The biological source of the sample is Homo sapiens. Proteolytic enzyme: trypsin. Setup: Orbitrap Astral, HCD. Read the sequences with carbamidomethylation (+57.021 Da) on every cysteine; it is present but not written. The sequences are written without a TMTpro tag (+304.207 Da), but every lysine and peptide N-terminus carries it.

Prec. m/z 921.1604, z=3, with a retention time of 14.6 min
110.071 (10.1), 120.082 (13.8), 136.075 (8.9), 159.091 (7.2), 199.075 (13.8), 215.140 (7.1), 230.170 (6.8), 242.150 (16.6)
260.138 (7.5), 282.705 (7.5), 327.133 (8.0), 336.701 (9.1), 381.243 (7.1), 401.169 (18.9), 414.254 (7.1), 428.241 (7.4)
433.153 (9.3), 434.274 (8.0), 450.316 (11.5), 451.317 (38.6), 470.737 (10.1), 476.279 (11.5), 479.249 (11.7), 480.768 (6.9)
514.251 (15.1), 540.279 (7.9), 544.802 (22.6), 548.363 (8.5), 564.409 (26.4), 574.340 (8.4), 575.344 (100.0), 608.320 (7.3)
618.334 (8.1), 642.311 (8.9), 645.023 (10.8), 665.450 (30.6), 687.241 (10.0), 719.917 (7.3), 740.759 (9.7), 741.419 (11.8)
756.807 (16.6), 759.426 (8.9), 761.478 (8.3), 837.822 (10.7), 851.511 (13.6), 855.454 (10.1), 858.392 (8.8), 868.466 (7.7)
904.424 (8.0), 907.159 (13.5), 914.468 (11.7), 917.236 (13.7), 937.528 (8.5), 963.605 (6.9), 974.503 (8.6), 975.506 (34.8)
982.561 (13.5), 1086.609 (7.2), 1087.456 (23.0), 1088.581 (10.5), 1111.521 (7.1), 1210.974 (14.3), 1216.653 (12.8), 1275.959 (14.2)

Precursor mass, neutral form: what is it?
First m/z − 1.00728, then × 3: 2760.459 Da.

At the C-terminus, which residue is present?
It is lysine (K).

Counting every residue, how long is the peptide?
It has 19 residues.

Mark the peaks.
y1 +K = 451.317, y2 +L = 564.409, y2^2 = 282.705, y3 +T = 665.450, y5 +DA = 851.511, y6 +M = 982.561, b2 +GN = 476.279, b3 +V = 575.344, b5 +PS = 759.426, b7 +SE = 975.506, b8 +L = 1088.581, b9 +Q = 1216.653, b5-18 = 741.419, internal PSSE = 401.169, internal WMD = 433.153, internal PSSEL = 514.251, internal PSSELQ = 642.311, Y immonium = 136.075, W immonium = 159.091

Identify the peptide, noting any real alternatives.
GNVPSSELQIYTWMDATLK, high

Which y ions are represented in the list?
y1, y2, y3, y5 and y6.

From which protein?
Histone deacetylase complex subunit SAP18 (SAP18, O00422), residues 49 to 67.